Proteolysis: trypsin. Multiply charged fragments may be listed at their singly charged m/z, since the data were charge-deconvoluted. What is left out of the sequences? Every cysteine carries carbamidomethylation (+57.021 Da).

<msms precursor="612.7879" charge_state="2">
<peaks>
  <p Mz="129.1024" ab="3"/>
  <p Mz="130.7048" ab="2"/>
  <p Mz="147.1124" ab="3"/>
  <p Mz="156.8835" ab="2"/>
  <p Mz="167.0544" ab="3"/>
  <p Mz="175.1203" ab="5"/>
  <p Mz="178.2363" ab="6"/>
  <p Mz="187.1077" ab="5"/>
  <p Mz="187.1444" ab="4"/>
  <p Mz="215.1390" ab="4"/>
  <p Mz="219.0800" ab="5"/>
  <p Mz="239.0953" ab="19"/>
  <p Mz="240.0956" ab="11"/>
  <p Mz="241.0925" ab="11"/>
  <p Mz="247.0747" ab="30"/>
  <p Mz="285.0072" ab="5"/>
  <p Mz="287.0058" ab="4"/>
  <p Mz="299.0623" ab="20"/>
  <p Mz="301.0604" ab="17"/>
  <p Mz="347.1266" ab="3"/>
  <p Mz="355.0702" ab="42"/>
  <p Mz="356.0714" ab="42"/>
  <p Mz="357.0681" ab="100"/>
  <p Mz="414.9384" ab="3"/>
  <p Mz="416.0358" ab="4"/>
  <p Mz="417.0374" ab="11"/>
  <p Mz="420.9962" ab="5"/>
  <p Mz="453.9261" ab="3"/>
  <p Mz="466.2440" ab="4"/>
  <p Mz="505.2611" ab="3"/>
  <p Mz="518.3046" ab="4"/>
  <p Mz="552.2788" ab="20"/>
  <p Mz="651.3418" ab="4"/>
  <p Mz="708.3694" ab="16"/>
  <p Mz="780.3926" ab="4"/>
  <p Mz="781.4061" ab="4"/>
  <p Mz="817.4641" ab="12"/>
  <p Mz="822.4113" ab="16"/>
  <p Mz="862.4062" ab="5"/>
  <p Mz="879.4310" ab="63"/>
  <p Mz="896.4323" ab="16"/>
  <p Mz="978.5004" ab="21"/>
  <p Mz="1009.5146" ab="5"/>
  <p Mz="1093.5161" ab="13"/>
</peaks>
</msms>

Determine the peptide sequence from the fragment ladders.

Neutral precursor mass: 1223.561 Da, from m/z 612.7879 at charge 2+.

y ions: C-terminus first, starting mass water plus a proton (19.018):
y1 175.1203: +156.1025 = R
y 552.2788: +377.1585 = residues left unassigned
y 651.3418: +99.0630 = V
y 708.3694: +57.0276 = G
y 822.4113: +114.0419 = N
y 879.4310: +57.0197 = G
y 978.5004: +99.0694 = V
y 1093.5161: +115.0157 = D
Last y -> MH+ (whole peptide): 131.05 = M

These singly charged ions give only part of the sequence: MDVGNGV(377.1585 Da)R.

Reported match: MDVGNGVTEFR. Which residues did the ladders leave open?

- TEF: calculated 377.159, observed 377.1585
The whole peptide comes to 1223.560 Da, against 1223.561 measured.

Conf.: high, 99%
Assigned peaks:
- y8, 879.4310
- b2, 247.0747
- y9, 978.5004
- y4, 552.2788
- y7, 822.4113
- y6, 708.3694
- y10, 1093.5161
- a2, 219.0800
- y8-NH3, 862.4062
- y1, 175.1203
- y5, 651.3418